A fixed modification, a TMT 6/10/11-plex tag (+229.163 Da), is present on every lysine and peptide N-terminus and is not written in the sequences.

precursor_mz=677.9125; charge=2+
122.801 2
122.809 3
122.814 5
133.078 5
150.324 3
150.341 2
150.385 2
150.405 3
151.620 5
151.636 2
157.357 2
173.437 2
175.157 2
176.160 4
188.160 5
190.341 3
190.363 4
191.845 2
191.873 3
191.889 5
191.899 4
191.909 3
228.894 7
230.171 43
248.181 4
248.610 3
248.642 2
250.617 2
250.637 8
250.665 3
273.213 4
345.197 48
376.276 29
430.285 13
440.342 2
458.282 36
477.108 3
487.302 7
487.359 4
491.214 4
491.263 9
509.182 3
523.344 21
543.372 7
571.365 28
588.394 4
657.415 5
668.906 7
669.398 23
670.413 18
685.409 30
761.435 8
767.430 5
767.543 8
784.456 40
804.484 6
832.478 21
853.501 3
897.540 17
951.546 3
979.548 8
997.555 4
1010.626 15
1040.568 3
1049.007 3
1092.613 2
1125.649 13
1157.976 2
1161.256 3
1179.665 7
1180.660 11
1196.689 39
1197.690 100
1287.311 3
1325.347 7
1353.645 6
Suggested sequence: DLLNFFK
Assignment confidence: high, 99%
Mods: only the fixed ones
Monoisotopic mass: 1353.8062 Da
Share of listed intensity explained: 54%
Bonds covered: 6 of 6
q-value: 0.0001
Source protein: Redox-sensing transcriptional repressor Rex (rex, A0A0J6UAS5)
Residues: 69-75
Protein's organism: Lacticaseibacillus rhamnosus
Neutral mass: 1353.810 Da
Order taken from the database: none
Peaks accounted for:
- cleaved tag, 230.171
- b1, 345.197
- y1, 376.276
- a2, 430.285
- b2, 458.282
- y2, 523.344
- a3, 543.372
- b3, 571.365
- a4, 657.415
- prec-H2O(2+), 668.906
- prec-NH3(2+), 669.398
- y3, 670.413
- b4, 685.409
- y4-NH3, 767.430
- y4, 784.456
- a5, 804.484
- b5, 832.478
- y5, 897.540
- a6, 951.546
- b6, 979.548
- y6, 1010.626

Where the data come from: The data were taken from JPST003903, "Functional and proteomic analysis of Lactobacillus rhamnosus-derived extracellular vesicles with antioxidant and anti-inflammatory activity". Sample organism: Lacticaseibacillus rhamnosus. Experimental condition: strain: BS-Pro-8 (KCTC 15876BP); material: bacterial vesicles (extracellular vesicles and cell-derived vesicles, pooled); method: TMT 6-plex, nano-LC C18, Orbitrap Exploris 480; tmt channels: extracellular vesicles and cell-derived vesicles. Proteolytic enzyme: trypsin. Ions fragmented via HCD.